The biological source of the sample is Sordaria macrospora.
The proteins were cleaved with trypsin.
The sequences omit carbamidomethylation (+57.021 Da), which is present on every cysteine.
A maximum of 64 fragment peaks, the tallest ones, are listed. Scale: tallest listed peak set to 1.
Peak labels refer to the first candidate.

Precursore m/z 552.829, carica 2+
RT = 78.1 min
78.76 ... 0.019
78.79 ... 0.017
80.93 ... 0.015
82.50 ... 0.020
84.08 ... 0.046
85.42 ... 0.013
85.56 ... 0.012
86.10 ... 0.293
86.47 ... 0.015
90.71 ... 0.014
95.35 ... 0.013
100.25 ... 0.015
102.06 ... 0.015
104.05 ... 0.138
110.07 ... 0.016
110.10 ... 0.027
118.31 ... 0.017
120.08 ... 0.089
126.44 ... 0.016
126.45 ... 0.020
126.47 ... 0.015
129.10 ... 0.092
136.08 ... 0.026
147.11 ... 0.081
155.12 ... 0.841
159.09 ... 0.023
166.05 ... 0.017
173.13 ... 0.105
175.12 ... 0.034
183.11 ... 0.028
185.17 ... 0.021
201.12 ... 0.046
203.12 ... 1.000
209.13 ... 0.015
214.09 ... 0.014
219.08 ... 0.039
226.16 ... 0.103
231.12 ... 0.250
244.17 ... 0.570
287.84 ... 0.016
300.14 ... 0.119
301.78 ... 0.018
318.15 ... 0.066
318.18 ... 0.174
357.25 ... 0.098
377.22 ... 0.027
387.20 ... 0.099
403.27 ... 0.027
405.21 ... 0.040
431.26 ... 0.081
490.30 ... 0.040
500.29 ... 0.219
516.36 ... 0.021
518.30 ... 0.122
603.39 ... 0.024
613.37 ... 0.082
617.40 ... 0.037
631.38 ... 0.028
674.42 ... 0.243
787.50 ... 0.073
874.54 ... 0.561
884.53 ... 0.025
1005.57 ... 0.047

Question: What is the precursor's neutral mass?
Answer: Evaluating 2 × (m/z − 1.00728) gives 1103.643 Da.

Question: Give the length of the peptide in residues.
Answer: It contains 10 residues.

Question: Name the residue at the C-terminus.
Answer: Lysine, symbol K.

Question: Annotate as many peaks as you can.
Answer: 147.11 (y1 +K), 244.17 (y2 +P), 357.25 (y3 +L), 617.40 (y5 +FL), 674.42 (y6 +G), 787.50 (y7 +L), 874.54 (y8 +S), 1005.57 (y9 +M), 231.12 (b2 +VM), 318.15 (b3 +S), 129.10 (y1-H2O), 226.16 (y2-H2O), 300.14 (b3-H2O), 203.12 (a2), 173.13 (internal SL-CO), 183.11 (internal SL-H2O), 201.12 (internal SL), 219.08 (internal MS), 318.18 (internal LGF), 405.21 (internal SLGF), 431.26 (internal LGFL), 84.08 (K-NH3 immonium), 86.10 (L/I immonium), 104.05 (M immonium), 120.08 (F immonium)

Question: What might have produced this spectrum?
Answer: {"VMSLGFLLPK": "99%"}

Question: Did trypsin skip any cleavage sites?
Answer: No missed cleavages.

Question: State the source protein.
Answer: Cytosolic Fe-S cluster assembly factor CFD1 (SMACR_03158, A0A8S8ZU34), residues 88 to 97.